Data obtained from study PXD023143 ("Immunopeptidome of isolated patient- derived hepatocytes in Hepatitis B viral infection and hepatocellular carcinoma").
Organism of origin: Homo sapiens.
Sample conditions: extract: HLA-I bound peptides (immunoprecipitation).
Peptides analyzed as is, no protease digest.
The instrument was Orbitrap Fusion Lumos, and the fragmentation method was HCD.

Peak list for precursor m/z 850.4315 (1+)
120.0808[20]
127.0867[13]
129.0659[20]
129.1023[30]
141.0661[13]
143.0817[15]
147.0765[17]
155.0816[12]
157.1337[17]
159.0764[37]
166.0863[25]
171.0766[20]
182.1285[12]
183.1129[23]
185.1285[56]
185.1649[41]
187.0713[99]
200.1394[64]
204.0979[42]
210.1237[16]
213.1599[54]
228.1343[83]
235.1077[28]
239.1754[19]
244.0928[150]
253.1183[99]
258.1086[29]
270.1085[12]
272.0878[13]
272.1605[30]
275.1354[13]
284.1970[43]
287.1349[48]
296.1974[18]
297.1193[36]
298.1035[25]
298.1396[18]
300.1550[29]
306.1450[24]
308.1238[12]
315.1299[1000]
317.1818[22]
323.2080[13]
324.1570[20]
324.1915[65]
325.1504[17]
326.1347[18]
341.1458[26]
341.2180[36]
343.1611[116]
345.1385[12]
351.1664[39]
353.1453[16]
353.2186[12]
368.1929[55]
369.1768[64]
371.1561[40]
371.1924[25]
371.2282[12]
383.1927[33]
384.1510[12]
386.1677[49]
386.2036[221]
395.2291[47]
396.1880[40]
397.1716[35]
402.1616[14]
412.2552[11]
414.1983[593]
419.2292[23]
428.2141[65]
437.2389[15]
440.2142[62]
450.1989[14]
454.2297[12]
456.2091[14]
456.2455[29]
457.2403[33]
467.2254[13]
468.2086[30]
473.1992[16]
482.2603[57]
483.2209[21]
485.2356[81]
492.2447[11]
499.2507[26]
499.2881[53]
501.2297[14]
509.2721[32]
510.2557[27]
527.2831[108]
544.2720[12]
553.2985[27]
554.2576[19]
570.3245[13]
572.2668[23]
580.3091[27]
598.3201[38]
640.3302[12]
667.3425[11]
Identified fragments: 120.0808 imm F, 157.1337 int(IA-CO), 159.0764 a2, 166.0863 y1, 185.1285 int(IA), 185.1649 int(VI-CO), 187.0713 b2, 200.1394 int(QV-CO), 213.1599 int(VI), 228.1343 int(QV), 235.1077 y2-H2O, 244.0928 int(DQ), 253.1183 y2, 272.1605 int(IAS), 284.1970 int(VIA), 287.1349 a3, 306.1450 y3-H2O, 315.1299 b3, 324.1570 y3, 341.2180 int(QVI), 343.1611 int(DQV), 371.2282 int(VIAS), 386.2036 a4, 396.1880 b4-H2O, 397.1716 b4-NH3, 412.2552 int(QVIA), 414.1983 b4, 419.2292 y4-H2O, 437.2389 y4, 456.2455 int(DQVI), 499.2881 a5, 509.2721 b5-H2O, 510.2557 b5-NH3, 527.2831 b5, 570.3245 a6, 580.3091 b6-H2O, 598.3201 b6, 667.3425 b7-H2O
Leading candidate: ADQVIASF, 65%; or QDAVIASF, 20%; or GEQVLASF, 5%
Another sequence also explains some of the peaks.
Neutral mass: 849.424 Da